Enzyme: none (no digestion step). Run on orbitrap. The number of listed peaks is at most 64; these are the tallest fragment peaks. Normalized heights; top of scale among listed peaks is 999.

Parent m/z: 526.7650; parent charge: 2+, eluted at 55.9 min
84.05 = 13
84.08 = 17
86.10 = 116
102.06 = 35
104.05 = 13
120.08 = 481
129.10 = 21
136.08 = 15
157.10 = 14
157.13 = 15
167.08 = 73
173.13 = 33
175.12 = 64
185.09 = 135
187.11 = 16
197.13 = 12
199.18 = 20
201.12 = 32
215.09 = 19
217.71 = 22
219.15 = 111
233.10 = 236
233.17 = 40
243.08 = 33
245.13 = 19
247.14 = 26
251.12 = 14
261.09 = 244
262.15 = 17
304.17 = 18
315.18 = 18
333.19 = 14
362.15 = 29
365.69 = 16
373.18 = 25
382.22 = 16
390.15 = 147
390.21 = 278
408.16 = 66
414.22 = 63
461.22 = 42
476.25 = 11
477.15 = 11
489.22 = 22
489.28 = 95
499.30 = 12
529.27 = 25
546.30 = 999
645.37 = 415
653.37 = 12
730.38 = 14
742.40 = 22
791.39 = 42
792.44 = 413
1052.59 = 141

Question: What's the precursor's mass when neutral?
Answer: The calculation (m/z − 1.00728) × 2 returns 1051.515 Da.

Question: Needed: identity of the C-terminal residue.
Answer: Arginine, symbol R.

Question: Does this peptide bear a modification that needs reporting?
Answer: None.

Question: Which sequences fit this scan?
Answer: EMFVGVGASR (prob. 99%)

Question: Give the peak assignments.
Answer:
| m/z | ion |
|---|---|
| 84.05 | immonium E-H2O |
| 102.06 | a1 |
| 104.05 | immonium M |
| 120.08 | immonium F |
| 129.10 | int VG-CO |
| 157.10 | int VG |
| 175.12 | y1 |
| 219.15 | int FV-CO |
| 233.10 | a2 |
| 243.08 | b2-H2O |
| 245.13 | y2-NH3 |
| 247.14 | int FV |
| 261.09 | b2 |
| 262.15 | y2 |
| 304.17 | int FVG |
| 315.18 | y3-H2O |
| 333.19 | y3 |
| 373.18 | y4-NH3 |
| 390.15 | b3-H2O |
| 390.21 | y4 |
| 408.16 | b3 |
| 489.22 | b4-H2O |
| 489.28 | y5 |
| 529.27 | y6-NH3 |
| 546.30 | y6 |
| 645.37 | y7 |
| 791.39 | b8 |
| 792.44 | y8 |

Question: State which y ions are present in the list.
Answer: y1, y2, y3, y4, y5, y6, y7 and y8.

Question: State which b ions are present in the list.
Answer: b2, b3 and b8.

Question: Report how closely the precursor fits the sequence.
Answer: The error is +3.2 ppm, given a calculated m/z of 526.7633.

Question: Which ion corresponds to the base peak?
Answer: Assignment for m/z 546.30: y6, i.e. the last 6 residues (GVGASR), charge 1+.